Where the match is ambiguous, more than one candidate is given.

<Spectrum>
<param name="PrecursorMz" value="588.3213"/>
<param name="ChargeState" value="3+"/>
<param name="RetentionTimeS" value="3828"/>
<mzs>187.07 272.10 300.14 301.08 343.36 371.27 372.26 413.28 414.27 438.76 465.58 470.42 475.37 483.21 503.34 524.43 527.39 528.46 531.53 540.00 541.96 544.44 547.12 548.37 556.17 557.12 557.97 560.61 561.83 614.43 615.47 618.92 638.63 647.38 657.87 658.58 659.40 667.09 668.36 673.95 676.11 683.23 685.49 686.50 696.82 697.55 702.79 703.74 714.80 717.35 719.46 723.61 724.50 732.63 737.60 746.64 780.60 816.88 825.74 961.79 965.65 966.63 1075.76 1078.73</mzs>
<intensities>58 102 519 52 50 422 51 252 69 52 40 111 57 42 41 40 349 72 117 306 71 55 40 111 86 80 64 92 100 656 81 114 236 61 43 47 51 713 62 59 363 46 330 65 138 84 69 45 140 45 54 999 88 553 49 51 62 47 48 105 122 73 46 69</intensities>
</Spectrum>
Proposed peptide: LWIYSTSNLASGVPVR
P(correct): 99%
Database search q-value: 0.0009; Protein match: Imunoglobulin gamma-3 kappa chain (Q811C3); Precursor neutral mass: 1761.942 Da
Ions assigned: y(3) 371.27 | y(4) 470.42 | y(5) 527.39 | y(6) 614.43 | y(7) 685.49 | y(7)²⁺ 343.36 | y(13)²⁺ 676.11 | y(14)²⁺ 732.63 | y(15)²⁺ 825.74 | b(2) 300.14 | b(3) 413.28 | b(8) 965.65 | b(9) 1078.73 | b(9)²⁺ 540.00 | b(11)²⁺ 618.92 | b(12)²⁺ 647.38 | b(13)²⁺ 696.82 | y(13)-H2O²⁺ 667.09 | y(14)-H2O²⁺ 723.61 | b(12)-H2O²⁺ 638.63 | a(4) 548.37 | y(3)+i 372.26 | b(3)+i 414.27 | y(5)+i 528.46 | y(6)+i 615.47 | y(7)+i 686.50 | b(8)+i 966.63

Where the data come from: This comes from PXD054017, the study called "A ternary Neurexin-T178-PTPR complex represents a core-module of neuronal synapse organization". The study's record names Mus musculus and Rattus norvegicus. Recorded for this sample: material: brain membrane fraction; genotype: HA-CBLN1 knock-in; treatment: affinity purification with anti-HA-CBLN1; method: Orbitrap Elite, CID top10. The digesting enzyme was trypsin. MS2 resolution: low (0.5 m/z tolerance).